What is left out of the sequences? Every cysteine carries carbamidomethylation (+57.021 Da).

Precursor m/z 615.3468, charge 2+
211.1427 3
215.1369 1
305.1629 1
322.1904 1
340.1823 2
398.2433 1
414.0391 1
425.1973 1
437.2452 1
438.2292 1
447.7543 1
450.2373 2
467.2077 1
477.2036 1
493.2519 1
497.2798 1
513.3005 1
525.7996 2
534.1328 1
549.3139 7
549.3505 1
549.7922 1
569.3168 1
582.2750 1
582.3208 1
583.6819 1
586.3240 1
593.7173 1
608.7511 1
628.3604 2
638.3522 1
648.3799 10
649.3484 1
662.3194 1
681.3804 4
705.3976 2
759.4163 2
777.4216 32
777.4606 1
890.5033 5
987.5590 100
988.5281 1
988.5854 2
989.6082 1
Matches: {"LEPIEVNLFR": "99%"}
Mods: none; Chemical formula: C57H92N14O16; Calculated mass: 1228.6816 Da; Backbone bonds with an ion: 6 of 9; Order taken from the database: L1-E2, N7-L8, F9-R10
Assignments: 322.19 is y2; 549.31 is y4; 648.38 is y5; 777.42 is y6; 890.50 is y7; 987.56 is y8; 340.18 is b3; 582.32 is b5; 681.38 is b6; 305.16 is y2-NH3; 759.42 is y6-H2O; 437.25 is y7-NH3++; 549.79 is y9-H2O++; 215.14 is a2; 211.14 is int(PI)

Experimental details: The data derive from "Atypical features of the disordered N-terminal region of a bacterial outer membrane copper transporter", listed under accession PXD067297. Sample organism: Caulobacter vibrioides NA1000. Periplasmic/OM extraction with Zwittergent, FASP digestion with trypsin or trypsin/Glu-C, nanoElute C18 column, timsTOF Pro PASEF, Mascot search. Sample conditions: strain: NA1000; medium: PYE. Digestion: trypsin. The spectra were recorded on timsTOF Pro.